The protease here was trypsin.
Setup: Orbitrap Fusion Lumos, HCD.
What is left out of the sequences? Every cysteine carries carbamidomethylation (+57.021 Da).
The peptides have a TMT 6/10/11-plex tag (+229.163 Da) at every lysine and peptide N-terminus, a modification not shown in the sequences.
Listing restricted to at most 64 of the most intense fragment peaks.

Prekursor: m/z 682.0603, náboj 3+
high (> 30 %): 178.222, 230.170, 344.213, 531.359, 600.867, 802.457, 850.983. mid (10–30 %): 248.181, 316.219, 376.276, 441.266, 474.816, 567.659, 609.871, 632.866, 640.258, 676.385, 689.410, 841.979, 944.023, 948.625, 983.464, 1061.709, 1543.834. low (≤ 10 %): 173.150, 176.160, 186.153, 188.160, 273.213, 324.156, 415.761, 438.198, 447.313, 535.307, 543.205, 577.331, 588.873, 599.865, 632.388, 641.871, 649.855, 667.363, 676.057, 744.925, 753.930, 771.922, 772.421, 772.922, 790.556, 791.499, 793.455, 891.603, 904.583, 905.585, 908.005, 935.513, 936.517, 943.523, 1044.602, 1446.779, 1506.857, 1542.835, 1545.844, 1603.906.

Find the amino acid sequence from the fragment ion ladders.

Neutral precursor mass: 2043.159 Da, from m/z 682.0603 at charge 3+.

Reading the y ions from the C-terminus, with water plus a proton (19.018) as the start:
y1 376.276: +357.258 = K(+229.16)
y3 790.556: +414.280 = perhaps G + K(+229.16) (order unknown)
y4 891.603: +101.047 = T
y5 948.625: +57.022 = G
y6 1061.709: +113.084 = L/I
y? 1506.857: +445.148 = a stretch that the mass alone does not identify
y? 1603.906: +97.049 = P
From the final y ion to the whole peptide (MH+): 440.26 = perhaps N + P, after taking off the terminal +229.16 (order unknown)

The b-ion series, read from the N-terminus, with a start of 1.007 (one proton):
b1 344.213: +343.206 = N with the terminal +229.16
b2 441.266: +97.053 = P
b4 667.363: +226.097 = perhaps E + P (order unknown)
b? 983.464: +316.101 = a stretch that the mass alone does not identify

Given the precursor mass, the b ion at 667.363 and the y ion at 1506.857 break bonds that are 129.05 apart: E

What the steps support is NPPE<gap 316.101>LGT<gap 414.280>K; they leave the rest open. L is written for L/I.

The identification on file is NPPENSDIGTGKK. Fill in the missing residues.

316.101: NSD, 316.102 by calculation
414.280: GK[TMT6plex], 414.279 by calculation
Its calculated mass is 2043.157 Da, and the precursor gives 2043.159.

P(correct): 0.99
Assigned peaks:
intact tag	230.170
a1	316.219
PPE internal	324.156
b1	344.213
y1	376.276
PPEN internal	438.198
b2	441.266
y5++	474.816
y6++	531.359
y11+++	535.307
PENSD internal	543.205
y12+++	567.659
y7++	588.873
y8++	632.388
PPENSD internal	640.258
b4	667.363
precursor-H2O+++	676.057
precursor-NH3+++	676.385
y9++	689.410
y10-H2O++	744.925
y10++	753.930
y3	790.556
y11-H2O++	793.455
y11++	802.457
y12-H2O++	841.979
y12++	850.983
y4	891.603
y5	948.625
b7	983.464
y6	1061.709
y10	1506.857
y11	1603.906